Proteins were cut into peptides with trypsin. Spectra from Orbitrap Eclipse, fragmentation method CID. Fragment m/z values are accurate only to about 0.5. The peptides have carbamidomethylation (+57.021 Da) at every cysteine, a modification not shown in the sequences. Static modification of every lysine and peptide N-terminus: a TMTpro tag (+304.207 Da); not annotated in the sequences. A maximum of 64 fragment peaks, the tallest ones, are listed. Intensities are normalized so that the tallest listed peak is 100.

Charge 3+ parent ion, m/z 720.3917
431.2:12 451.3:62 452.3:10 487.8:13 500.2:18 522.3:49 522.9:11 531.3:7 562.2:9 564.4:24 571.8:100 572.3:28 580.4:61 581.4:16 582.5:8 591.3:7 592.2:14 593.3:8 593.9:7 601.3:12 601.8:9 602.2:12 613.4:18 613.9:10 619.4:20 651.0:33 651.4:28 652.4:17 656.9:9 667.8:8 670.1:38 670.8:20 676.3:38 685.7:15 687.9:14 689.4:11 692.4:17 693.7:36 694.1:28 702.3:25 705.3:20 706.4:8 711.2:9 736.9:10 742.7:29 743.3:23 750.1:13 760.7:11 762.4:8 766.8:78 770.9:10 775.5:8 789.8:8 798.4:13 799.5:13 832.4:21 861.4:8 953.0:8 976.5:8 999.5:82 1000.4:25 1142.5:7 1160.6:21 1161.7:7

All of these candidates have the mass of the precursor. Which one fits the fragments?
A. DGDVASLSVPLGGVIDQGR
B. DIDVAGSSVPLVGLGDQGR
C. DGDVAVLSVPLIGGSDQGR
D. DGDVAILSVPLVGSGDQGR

Choice C (DGDVAVLSVPLIGGSDQGR). Totals of matched b and y ions: 2 for A, 2 for B, 12 for C and 5 for D.

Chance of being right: 0.99
Annotation: 500.2 = y10^2, 531.3 = b8^2, 562.2 = y5, 564.4 = a3, 571.8 = b9-H2O^2, 592.2 = b3, 601.3 = y6-H2O, 602.2 = y6-NH3, 619.4 = y6, 676.3 = y7, 742.7 = b12^2, 762.4 = b5, 770.9 = b13^2, 799.5 = b14^2, 861.4 = b6, 999.5 = y10, 1000.4 = y10 iso1, 1142.5 = b9-H2O, 1160.6 = b9, 1161.7 = b9 iso1